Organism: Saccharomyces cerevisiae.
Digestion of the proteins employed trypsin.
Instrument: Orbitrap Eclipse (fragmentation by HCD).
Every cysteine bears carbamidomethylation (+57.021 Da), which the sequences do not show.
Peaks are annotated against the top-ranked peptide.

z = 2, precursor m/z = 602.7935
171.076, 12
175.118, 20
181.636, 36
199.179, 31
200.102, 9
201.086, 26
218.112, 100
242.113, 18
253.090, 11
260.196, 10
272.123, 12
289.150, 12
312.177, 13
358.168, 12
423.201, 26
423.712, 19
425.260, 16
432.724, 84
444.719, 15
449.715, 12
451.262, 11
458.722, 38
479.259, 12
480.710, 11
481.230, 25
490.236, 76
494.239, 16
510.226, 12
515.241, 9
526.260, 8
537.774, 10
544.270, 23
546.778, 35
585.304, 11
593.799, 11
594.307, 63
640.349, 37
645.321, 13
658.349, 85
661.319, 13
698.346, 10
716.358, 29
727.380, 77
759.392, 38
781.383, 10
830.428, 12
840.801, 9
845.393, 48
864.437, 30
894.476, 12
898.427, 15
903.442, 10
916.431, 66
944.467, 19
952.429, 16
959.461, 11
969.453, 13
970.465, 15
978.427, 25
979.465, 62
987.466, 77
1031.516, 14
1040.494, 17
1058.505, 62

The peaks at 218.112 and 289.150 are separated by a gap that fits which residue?
Gap: 71.038 | Match: alanine (A) | Residue mass: 71.037

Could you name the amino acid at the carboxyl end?
Glutamine (Q)

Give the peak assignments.
200.10: y2-H2O, 201.09: y2-NH3, 218.11: y2, 272.12: y3-NH3, 289.15: y3, 358.17: b3, 423.20: b8^2, 449.72: b9-H2O^2, 458.72: b9^2, 494.24: b10^2, 526.26: b5-H2O, 544.27: b5, 645.32: b6, 661.32: y7, 698.35: b7-H2O, 716.36: b7, 845.39: b8, 898.43: b9-H2O, 916.43: b9, 969.45: b10-H2O, 987.47: b10, 1040.49: b11-H2O, 1058.51: b11

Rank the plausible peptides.
KNDSVTAEAAAQ
Assignment confidence: confident
Other candidates: n/a

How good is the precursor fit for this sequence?
Error -0.6 ppm vs. calculated m/z 602.7938.